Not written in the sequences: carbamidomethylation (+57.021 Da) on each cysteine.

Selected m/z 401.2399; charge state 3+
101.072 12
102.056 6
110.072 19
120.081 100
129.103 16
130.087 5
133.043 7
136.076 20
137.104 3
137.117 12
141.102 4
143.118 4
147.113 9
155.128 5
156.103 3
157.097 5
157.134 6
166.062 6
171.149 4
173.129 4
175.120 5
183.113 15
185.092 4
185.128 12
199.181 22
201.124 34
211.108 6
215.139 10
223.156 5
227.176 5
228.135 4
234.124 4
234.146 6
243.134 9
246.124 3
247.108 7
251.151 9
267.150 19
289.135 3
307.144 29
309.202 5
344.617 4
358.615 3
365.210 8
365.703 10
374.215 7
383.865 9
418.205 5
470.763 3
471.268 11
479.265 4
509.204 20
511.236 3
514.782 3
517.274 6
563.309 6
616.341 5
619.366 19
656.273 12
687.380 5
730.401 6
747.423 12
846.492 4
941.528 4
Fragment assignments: 101.072 is Q immonium; 102.056 is E immonium; 137.117 is y1-H2O; 155.128 is y1; 199.181 is a2; 227.176 is b2; 309.202 is y3; 365.210 is y7-H2O^2; 365.703 is y7-NH3^2; 374.215 is y7^2; 479.265 is y9-H2O^2; 619.366 is y6; 730.401 is y7-NH3; 747.423 is y7; 846.492 is y8
Match: LLEVQGSR(+10)PGK(+8) (99%)
Modified residues: a heavy SILAC label on R8 and a heavy SILAC label on K11
Elemental formula: C39[13C]12H90N10[15N]6O16
Monoisotopic mass: 1200.6945 Da
Backbone bonds with an ion: 6 of 10
From protein: Serine/threonine-protein phosphatase PP1-alpha catalytic subunit (PPP1CA, P62136)
Location: 16-26
Neutral mass: 1200.698 Da
Stretches of unproven order: G6-R8, P9-G10

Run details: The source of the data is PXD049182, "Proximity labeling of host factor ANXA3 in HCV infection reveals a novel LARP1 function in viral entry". The sample: organism: Homo sapiens; hepatitis C virus; strain: Huh7.5; material: cell lysate streptavidin pull-down; extract: biotinylated proteins, streptavidin enrichment, in-gel trypsin digest. Digestion of the proteins employed trypsin. These are HCD spectra acquired on Q Exactive.